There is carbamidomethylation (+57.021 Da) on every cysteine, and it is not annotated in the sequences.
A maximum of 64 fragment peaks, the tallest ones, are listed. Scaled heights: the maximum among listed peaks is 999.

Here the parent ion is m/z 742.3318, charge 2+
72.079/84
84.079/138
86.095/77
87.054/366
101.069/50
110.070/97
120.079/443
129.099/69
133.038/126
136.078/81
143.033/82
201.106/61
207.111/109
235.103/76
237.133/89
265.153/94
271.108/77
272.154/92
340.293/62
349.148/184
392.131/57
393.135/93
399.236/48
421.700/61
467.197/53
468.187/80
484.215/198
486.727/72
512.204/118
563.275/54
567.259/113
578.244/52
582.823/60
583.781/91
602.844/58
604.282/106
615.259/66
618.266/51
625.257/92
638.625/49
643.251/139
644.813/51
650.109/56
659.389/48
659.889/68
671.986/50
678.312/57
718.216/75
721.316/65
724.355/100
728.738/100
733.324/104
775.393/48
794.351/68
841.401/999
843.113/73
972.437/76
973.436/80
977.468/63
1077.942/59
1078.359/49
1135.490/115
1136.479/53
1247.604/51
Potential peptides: {"FSNYMPQFYMR": "very low"}
Neutral mass: 1482.649 Da
Peak annotations:
- 87.054: Imm-N
- 101.069: Imm-Q
- 120.079: Imm-F
- 136.078: Imm-Y
- 207.111: a2
- 235.103: b2
- 349.148: b3
- 484.215: a4
- 486.727: y7^2
- 512.204: b4
- 615.259: a5
- 643.251: b5
- 733.324: prec-18^2
- 841.401: y6
- 972.437: y7
- 973.436: y7+i
- 1135.490: y8

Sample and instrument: The analysed material came from Morus alba. Sample conditions: material: suspension culture cells; extract: total protein, phenol extraction, tryptic digest. The peptides result from digestion with trypsin. Instrument: 6550 iFunnel Q-TOF LC/MS (fragmentation by CID).